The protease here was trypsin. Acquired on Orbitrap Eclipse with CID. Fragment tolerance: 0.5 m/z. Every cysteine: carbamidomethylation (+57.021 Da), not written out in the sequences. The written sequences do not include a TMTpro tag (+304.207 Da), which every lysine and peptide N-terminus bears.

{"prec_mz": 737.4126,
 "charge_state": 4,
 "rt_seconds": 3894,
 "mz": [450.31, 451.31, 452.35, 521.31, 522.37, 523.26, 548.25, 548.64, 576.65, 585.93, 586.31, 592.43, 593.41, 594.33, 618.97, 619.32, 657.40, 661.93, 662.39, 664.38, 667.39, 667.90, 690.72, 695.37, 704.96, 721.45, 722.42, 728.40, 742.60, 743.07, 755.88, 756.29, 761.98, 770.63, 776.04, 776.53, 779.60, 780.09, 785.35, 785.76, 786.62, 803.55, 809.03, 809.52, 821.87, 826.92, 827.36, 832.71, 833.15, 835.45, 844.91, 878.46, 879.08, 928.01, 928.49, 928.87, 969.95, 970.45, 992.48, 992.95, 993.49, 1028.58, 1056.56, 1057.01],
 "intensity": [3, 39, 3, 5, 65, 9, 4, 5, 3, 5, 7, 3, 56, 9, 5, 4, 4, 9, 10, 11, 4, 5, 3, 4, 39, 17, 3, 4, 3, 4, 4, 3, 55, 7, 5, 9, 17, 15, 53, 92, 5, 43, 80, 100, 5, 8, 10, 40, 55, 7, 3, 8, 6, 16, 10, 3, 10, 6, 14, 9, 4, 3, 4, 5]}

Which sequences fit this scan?
TVTVGVRPEHFDIVEQNGAAAK (99%)

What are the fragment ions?
451.31	y1
522.37	y2
593.41	y3
664.38	y4
721.45	y5
835.45	y6
878.46	b13 2+
928.01	b14 2+
992.48	b15 2+
662.39	b15 3+
1056.56	b16 2+
704.96	b16 3+
761.98	b18 3+
785.76	b19 3+
833.15	b21 3+
452.35	y1 iso1
523.26	y2 iso1
594.33	y3 iso1
722.42	y5 iso1

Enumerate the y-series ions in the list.
y1, y2, y3, y4, y5 and y6.

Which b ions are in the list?
b13, b14, b15, b16, b18, b19 and b21.